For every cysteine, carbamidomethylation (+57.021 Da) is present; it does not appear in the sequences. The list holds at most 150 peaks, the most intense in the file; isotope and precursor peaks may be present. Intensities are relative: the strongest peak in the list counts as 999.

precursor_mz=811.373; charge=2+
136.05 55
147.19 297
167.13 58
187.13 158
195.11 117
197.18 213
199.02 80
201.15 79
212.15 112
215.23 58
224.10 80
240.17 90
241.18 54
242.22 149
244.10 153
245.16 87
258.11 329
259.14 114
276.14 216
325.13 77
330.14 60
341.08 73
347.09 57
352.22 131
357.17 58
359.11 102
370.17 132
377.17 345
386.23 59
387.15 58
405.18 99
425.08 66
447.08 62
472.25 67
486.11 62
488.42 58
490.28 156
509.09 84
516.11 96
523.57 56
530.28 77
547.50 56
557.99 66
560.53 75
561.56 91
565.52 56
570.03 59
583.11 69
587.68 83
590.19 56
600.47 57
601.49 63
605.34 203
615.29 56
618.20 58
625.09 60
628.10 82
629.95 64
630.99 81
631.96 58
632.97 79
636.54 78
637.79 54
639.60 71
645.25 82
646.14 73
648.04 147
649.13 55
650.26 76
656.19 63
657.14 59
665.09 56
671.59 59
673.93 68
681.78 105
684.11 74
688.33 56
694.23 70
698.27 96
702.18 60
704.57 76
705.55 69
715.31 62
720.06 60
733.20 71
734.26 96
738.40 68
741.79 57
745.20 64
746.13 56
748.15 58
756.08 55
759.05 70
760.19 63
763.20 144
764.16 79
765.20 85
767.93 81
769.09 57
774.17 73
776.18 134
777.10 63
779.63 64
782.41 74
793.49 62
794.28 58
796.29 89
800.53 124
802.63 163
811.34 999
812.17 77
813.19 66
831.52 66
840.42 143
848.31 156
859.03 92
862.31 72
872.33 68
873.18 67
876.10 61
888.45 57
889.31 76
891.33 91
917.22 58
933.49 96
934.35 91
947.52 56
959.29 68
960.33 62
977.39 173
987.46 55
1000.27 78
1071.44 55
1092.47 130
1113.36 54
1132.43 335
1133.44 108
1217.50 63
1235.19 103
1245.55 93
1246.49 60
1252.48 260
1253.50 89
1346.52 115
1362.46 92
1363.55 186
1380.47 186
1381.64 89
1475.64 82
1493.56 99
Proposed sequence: KIQCDENEDITEK 99%
Formula: C65H108N18O28S | Cleavages seen: 12 of 12
Peak labels:
- 147.19: y1
- 276.14: y2
- 377.17: y3
- 490.28: y4
- 605.34: y5
- 734.26: y6
- 848.31: y7
- 977.39: y8
- 1092.47: y9
- 1252.48: y10
- 1380.47: y11
- 1493.56: y12
- 242.22: b2
- 370.17: b3
- 530.28: b4
- 645.25: b5
- 888.45: b7
- 1132.43: b9
- 1245.55: b10
- 1346.52: b11
- 1475.64: b12
- 472.25: y4-H2O
- 224.10: b2-H2O
- 352.22: b3-H2O
- 802.63: p-H2O(2+)
- 1133.44: b9 13C
- 1246.49: b10 13C
- 1253.50: y10 13C
- 1381.64: y11 13C

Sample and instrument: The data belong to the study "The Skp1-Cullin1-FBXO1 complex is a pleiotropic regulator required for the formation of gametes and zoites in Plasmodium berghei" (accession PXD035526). Sample source (organism): Plasmodium berghei anka. Sample conditions: strain: ANKA; extract: anti-HA co-immunoprecipitation. Fragment tolerance: 0.5 m/z.